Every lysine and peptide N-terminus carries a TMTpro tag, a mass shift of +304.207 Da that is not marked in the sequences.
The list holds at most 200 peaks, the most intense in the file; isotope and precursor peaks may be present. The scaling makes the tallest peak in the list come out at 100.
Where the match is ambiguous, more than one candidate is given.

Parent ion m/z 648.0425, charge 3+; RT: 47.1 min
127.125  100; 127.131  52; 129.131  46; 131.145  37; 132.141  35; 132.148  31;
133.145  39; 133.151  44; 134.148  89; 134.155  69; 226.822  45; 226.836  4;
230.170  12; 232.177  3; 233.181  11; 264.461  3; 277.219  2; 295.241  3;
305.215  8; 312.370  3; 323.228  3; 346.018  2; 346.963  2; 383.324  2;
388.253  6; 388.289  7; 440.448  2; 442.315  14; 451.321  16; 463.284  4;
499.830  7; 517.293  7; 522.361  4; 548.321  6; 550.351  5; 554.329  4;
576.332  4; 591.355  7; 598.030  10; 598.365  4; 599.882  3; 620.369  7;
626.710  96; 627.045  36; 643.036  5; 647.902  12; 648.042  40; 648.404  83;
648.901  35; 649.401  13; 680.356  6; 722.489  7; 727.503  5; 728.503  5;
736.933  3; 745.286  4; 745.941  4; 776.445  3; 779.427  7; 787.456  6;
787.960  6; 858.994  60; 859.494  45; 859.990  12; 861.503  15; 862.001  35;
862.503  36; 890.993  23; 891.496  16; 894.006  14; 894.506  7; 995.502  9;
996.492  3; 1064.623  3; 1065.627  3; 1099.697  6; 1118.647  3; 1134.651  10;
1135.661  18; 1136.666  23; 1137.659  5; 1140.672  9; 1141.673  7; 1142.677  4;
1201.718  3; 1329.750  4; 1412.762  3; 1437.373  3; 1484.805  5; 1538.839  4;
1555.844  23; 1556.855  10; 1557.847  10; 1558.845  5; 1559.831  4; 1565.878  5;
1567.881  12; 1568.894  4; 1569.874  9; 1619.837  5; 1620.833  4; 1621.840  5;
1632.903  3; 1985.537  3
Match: M(+15.99)EYVTDKK (90%)
Modified residues: oxidation on M1
Calculated mass: 1941.1063 Da
Intensity explained: 50%
Protein's organism: Bdellovibrio bacteriovorus
Explained peaks: 127.125: reporter, 626.710: parent-CH4SO+++, 134.148: reporter, 134.155: reporter, 127.131: reporter, 129.131: reporter, 133.151: reporter, 648.042: parent+++, 133.145: reporter, 131.145: reporter, 627.045: parent-CH4SO+++ iso1, 132.141: reporter, 132.148: reporter, 451.321: y1, 442.315: y2++, 995.502: b6-CH4SO, 305.215: cleaved tag, 499.830: y3++, 779.427: b4-CH4SO, 517.293: b2-CH4SO, 680.356: b3-CH4SO, 1099.697: y4, 550.351: y4++, 745.941: y7++, 736.933: y7-H2O++, 599.882: y5++

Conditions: Material from Bdellovibrio bacteriovorus HD100 was analysed. Protease: trypsin. Spectra from Orbitrap Fusion Lumos.